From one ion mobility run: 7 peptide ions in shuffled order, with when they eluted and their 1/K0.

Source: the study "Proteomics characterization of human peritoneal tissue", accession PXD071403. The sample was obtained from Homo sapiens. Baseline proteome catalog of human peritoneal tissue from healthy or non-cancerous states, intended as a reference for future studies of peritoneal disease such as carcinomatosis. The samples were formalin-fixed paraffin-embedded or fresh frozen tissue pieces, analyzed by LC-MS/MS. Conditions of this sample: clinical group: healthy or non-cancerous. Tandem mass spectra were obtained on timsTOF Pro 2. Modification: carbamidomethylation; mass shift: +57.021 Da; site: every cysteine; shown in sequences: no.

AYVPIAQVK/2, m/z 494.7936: 41.3 min, 1/K0 0.863
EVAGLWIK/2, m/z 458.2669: 62.4 min, 1/K0 0.804
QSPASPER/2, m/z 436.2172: 10.8 min, 1/K0 0.757
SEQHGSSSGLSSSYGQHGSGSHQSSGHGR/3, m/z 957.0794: 13.6 min, 1/K0 1.087
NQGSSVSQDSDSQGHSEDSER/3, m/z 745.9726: 15.4 min, 1/K0 0.899
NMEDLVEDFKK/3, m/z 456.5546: 68.2 min, 1/K0 0.755
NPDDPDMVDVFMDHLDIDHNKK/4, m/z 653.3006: 79.8 min, 1/K0 0.872